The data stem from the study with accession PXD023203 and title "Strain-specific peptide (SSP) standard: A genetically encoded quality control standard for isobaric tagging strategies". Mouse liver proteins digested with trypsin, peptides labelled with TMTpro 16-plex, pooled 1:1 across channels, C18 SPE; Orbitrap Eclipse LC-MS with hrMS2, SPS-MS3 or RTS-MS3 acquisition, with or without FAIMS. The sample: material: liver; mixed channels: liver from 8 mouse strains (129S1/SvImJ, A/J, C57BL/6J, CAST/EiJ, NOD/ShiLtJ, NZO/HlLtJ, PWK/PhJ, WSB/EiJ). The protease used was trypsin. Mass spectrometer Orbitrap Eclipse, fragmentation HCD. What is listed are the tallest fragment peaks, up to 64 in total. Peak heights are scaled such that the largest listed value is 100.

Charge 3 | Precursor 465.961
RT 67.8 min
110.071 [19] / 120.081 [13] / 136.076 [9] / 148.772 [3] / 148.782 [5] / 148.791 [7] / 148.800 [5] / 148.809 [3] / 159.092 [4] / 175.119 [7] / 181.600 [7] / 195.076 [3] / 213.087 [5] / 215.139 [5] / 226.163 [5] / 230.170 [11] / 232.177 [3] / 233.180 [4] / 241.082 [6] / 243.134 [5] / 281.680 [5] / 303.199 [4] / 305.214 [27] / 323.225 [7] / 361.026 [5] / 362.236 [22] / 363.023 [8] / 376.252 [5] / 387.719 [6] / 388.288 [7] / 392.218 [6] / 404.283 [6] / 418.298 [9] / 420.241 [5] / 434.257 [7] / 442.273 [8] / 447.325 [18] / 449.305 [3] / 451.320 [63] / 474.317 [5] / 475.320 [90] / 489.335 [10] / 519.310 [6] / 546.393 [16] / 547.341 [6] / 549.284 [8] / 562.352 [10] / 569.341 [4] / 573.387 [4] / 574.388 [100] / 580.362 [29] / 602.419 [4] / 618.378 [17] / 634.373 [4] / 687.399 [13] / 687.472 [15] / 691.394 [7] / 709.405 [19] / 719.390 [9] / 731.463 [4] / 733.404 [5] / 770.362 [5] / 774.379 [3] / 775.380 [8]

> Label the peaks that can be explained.
451.320 = y1, 226.163 = y1++, 580.362 = y2, 709.405 = y3, 362.236 = b1, 475.320 = b2, 574.388 = b3, 687.472 = b4, 562.352 = y2-H2O, 281.680 = y2-H2O++, 691.394 = y3-H2O, 447.325 = a2, 546.393 = a3, 215.139 = int(IE-CO), 243.134 = int(IE), 305.214 = intact tag

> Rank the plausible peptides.
#1 (tmtpro)-GLVIEEK(tmtpro) | 0.95

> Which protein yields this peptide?
Phosphopantothenate--cysteine ligase (Ppcs, Q8VDG5), residues 288 to 294.

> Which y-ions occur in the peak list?
y1, y2 and y3.

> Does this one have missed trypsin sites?
No, none.